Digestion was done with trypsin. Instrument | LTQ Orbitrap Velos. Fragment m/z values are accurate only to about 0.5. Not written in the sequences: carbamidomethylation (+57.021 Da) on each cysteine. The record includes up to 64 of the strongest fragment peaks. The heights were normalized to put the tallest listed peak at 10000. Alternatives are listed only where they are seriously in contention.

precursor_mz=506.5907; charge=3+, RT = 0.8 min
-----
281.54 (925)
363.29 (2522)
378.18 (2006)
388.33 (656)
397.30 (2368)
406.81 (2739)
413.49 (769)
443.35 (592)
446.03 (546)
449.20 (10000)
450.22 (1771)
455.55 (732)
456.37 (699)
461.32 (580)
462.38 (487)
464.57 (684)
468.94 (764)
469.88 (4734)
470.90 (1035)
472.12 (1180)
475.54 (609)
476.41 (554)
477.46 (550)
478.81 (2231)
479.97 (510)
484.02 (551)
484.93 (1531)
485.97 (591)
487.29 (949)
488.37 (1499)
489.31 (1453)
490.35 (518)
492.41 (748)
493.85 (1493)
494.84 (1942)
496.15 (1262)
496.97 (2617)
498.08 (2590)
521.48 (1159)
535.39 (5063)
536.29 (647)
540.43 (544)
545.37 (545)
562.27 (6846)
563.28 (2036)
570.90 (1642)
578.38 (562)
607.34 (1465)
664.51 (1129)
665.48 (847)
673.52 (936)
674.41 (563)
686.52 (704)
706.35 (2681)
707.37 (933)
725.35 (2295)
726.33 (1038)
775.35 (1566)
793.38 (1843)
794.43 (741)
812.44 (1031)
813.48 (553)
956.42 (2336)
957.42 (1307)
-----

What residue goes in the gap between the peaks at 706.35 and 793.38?
Taking the difference yields 87.03, in agreement with serine (S), residue mass 87.03.

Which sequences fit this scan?
  KVYTDVSYLACAK [99%]

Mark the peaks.
ion	m/z
y4+	449.20
y5+	562.27
b9++	535.39
b8-H2O++	469.88
y7++	406.81
b6+	706.35
y6++ or a3+	363.29
b7++	397.30
b8+	956.42
y6+	725.35
b8++	478.81
y5+ 13C	563.28
y3+	378.18
b7+	793.38
y4+ 13C	450.22
b10++	570.90
b7-H2O+	775.35
b5+	607.34
b8+ 13C	957.42
y6+ 13C	726.33
y7+	812.44
b6+ 13C	707.37
b4+	492.41
b7+ 13C	794.43
y7+ 13C	813.48

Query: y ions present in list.
y3, y4, y5, y6 and y7.

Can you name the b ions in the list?
b4, b5, b6, b7, b8, b9 and b10.

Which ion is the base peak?
m/z 449.20, ion y4+, the last 4 residues (ACAK), charge 1+.

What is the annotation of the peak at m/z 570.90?
The annotation at m/z 570.90 is b10++, which stands for the first 10 residues (KVYTDVSYLA), charge 2+.